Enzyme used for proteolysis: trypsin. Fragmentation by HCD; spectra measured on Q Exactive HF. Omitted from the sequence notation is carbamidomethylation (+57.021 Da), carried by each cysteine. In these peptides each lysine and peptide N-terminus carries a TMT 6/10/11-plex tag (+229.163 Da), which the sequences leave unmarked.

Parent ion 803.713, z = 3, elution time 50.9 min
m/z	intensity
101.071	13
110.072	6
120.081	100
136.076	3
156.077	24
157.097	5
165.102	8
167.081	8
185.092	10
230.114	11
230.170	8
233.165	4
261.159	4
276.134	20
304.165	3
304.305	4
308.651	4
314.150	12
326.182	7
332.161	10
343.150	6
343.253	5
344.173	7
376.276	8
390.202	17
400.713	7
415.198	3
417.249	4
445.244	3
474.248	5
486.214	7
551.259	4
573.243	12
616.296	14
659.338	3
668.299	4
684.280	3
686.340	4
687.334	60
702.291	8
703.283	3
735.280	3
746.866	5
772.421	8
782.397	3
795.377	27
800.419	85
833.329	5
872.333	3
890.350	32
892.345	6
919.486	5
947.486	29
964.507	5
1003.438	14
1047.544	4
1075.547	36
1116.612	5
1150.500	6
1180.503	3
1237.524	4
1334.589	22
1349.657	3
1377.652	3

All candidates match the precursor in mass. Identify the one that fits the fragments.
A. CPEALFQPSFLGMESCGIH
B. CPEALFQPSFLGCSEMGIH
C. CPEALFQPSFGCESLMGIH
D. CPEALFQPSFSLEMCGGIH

Chosen: A (CPEALFQPSFLGMESCGIH).

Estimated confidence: 99%
Matched peaks: immonium Q = 101.071, immonium H = 110.072, immonium F = 120.081, y1 = 156.077, internal-PS-CO = 157.097, internal-PS-H2O = 167.081, internal-PS = 185.092, whole tag = 230.170, internal-LF-CO = 233.165, internal-LF = 261.159, internal-FQ = 276.134, internal-PSF-H2O = 314.150, y3 = 326.182, internal-PSF = 332.161, b1 = 390.202, internal-PSFL = 445.244, y4 = 486.214, y5 = 573.243, b3 = 616.296, a4 = 659.338, y6-H2O = 684.280, b4 = 687.334, y6 = 702.291, a5 = 772.421, b5 = 800.419, y7 = 833.329, y8-H2O = 872.333, y8 = 890.350, a6 = 919.486, b6 = 947.486, y9 = 1003.438, a7 = 1047.544, b7 = 1075.547, y10 = 1150.500, y11 = 1237.524, y12 = 1334.589